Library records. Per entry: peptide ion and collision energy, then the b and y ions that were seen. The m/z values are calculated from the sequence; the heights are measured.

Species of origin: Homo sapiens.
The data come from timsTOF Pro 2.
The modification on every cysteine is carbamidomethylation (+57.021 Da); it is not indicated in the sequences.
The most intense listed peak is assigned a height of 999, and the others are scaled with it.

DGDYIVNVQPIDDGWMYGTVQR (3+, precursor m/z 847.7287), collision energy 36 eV
288.083; 309 [b_3] | 303.178; 260 [y_2] | 402.246; 231 [y_3] | 427.713; 363 [y_7++] |
451.146; 210 [b_4] | 503.294; 199 [y_4] | 549.263; 132 [y_9++] | 560.315; 747 [y_5] |
564.230; 420 [b_5] | 606.777; 210 [y_10++] | 663.298; 199 [b_6] | 664.290; 203 [y_11++] |
720.832; 249 [y_12++] | 723.378; 999 [y_6] | 769.359; 789 [y_13++] | 777.341; 156 [b_7] |
833.388; 338 [y_14++] | 854.419; 391 [y_7] | 876.410; 224 [b_8] | 939.944; 167 [y_16++] |
989.478; 224 [y_17++] | 1004.468; 121 [b_9] | 1040.498; 192 [y_8] | 1046.020; 302 [y_18++] |
1097.520; 167 [y_9] | 1101.521; 96 [b_10] | 1127.552; 135 [y_19++] | 1212.547; 114 [y_10] |
1213.576; 178 [y_21++] | 1214.605; 135 [b_11] | 1327.574; 39 [y_11] | 1501.681; 217 [b_14] |
1537.710; 39 [y_13] | 1687.760; 36 [b_15]

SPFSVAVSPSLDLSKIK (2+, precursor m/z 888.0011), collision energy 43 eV
332.160; 508 [b_3] | 388.292; 370 [y_3] | 419.193; 999 [b_4] | 475.324; 379 [y_4] |
518.261; 516 [b_5] | 588.408; 427 [y_5] | 589.298; 902 [b_6] | 688.366; 314 [b_7] |
703.435; 395 [y_6] | 775.398; 322 [b_8] | 903.551; 274 [y_8] | 959.483; 185 [b_10] |
1000.604; 580 [y_9] | 1087.636; 628 [y_10] | 1186.704; 298 [y_11] | 1187.594; 161 [b_12] |
1257.741; 226 [y_12] | 1356.810; 161 [y_13] | 1443.842; 89 [y_14] | 1590.910; 330 [y_15]

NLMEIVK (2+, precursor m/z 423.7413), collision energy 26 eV
246.181; 63 [y_2] | 359.175; 117 [b_3] | 359.265; 182 [y_3] | 488.217; 212 [b_4] |
488.308; 343 [y_4] | 601.301; 38 [b_5] | 619.348; 999 [y_5] | 700.370; 147 [b_6] |
732.432; 109 [y_6]

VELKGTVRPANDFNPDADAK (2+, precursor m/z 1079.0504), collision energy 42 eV
404.214; 554 [y_4] | 616.294; 999 [y_6] | 730.337; 795 [y_7] | 877.405; 626 [y_8] |
1280.696; 554 [b_12]

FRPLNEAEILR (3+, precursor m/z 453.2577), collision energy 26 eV
288.203; 327 [y_2] | 304.177; 260 [b_2] | 314.682; 188 [b_5++] | 379.203; 210 [b_6++] |
401.230; 142 [b_3] | 401.287; 871 [y_3] | 479.243; 203 [b_8++] | 479.272; 309 [y_8++] |
514.314; 412 [b_4] | 527.798; 199 [y_9++] | 530.330; 999 [y_4] | 592.327; 235 [b_10++] |
601.367; 576 [y_5] | 605.849; 210 [y_10++] | 628.357; 793 [b_5] | 730.409; 224 [y_6] |
757.399; 626 [b_6] | 828.436; 181 [b_7] | 844.452; 110 [y_7] | 957.479; 92 [b_8] |
957.536; 124 [y_8]

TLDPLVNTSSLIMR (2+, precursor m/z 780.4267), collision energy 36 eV
306.159; 193 [y_2] | 330.166; 420 [b_3] | 532.328; 292 [y_4] | 540.303; 203 [b_5] |
619.360; 207 [y_5] | 639.371; 448 [b_6] | 706.392; 297 [y_6] | 753.414; 141 [b_7] |
807.439; 269 [y_7] | 854.462; 170 [b_8] | 921.482; 999 [y_8] | 941.494; 207 [b_9] |
1020.551; 476 [y_9] | 1133.635; 99 [y_10] | 1230.688; 306 [y_11] | 1254.694; 217 [b_12]

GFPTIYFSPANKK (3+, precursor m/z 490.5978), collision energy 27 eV
279.174; 580 [y_5++] | 389.251; 606 [y_3] | 460.288; 546 [y_4] | 516.282; 461 [b_5] |
534.298; 683 [y_9++] | 557.341; 973 [y_5] | 584.822; 572 [y_10++] | 633.348; 999 [y_11++] |
644.373; 512 [y_6] | 791.441; 546 [y_7] | 826.413; 384 [b_7] | 954.504; 709 [y_8] |
1067.588; 512 [y_9] | 1168.636; 85 [y_10]

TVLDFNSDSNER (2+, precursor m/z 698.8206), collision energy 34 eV
314.207; 565 [b_3] | 418.204; 565 [y_3] | 429.234; 383 [b_4] | 505.237; 605 [y_4] |
576.303; 282 [b_5] | 620.263; 525 [y_5] | 707.295; 434 [y_6] | 777.378; 111 [b_7] |
821.338; 797 [y_7] | 968.407; 999 [y_8] | 1083.434; 969 [y_9] | 1196.518; 262 [y_10]

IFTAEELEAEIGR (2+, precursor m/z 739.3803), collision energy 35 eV
232.140; 380 [y_2] | 261.160; 353 [b_2] | 345.224; 92 [y_3] | 362.207; 310 [b_3] |
433.245; 650 [b_4] | 474.267; 131 [y_4] | 545.304; 454 [y_5] | 562.287; 279 [b_5] |
674.347; 999 [y_6] | 691.330; 358 [b_6] | 787.431; 733 [y_7] | 804.414; 305 [b_7] |
916.473; 894 [y_8] | 933.456; 371 [b_8] | 1004.494; 266 [b_9] | 1045.516; 366 [y_9] |
1116.553; 375 [y_10] | 1133.536; 175 [b_10] | 1217.601; 222 [y_11] | 1246.620; 214 [b_11] |
1364.669; 118 [y_12]

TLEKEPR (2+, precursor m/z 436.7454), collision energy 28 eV
215.139; 26 [b_2] | 272.172; 245 [y_2] | 344.182; 36 [b_3] | 401.214; 172 [y_3] |
472.277; 14 [b_4] | 529.309; 476 [y_4] | 601.319; 72 [b_5] | 658.352; 999 [y_5] |
698.372; 9 [b_6] | 771.436; 95 [y_6]

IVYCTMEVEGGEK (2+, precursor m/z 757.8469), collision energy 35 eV
213.160; 679 [b_2] | 376.223; 666 [b_3] | 390.198; 435 [y_4] | 519.241; 538 [y_5] |
536.254; 563 [b_4] | 618.309; 307 [y_6] | 637.301; 525 [b_5] | 768.342; 909 [b_6] |
878.392; 563 [y_8] | 897.384; 999 [b_7] | 979.440; 474 [y_9] | 1125.495; 269 [b_9] |
1139.471; 307 [y_10] | 1302.534; 538 [y_11] | 1401.603; 128 [y_12]

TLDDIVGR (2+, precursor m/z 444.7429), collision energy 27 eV
215.139; 136 [b_2] | 331.209; 238 [y_3] | 444.293; 323 [y_4] | 445.193; 59 [b_4] |
559.320; 141 [y_5] | 657.345; 153 [b_6] | 674.347; 999 [y_6] | 787.431; 207 [y_7]

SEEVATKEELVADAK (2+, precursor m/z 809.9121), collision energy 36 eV
217.082; 999 [b_2] | 218.150; 659 [y_2] | 333.177; 803 [y_3] | 346.124; 659 [b_3] |
404.214; 536 [y_4] | 445.193; 340 [b_4] | 503.282; 299 [y_5] | 516.230; 814 [b_5] |
616.366; 350 [y_6] | 617.278; 659 [b_6] | 745.373; 227 [b_7] | 745.409; 360 [y_7] |
874.415; 227 [b_8] | 874.452; 494 [y_8] | 1002.547; 566 [y_9] | 1003.458; 608 [b_9] |
1103.594; 598 [y_10] | 1116.542; 319 [b_10] | 1174.631; 433 [y_11] | 1286.647; 505 [b_12] |
1401.674; 391 [b_13]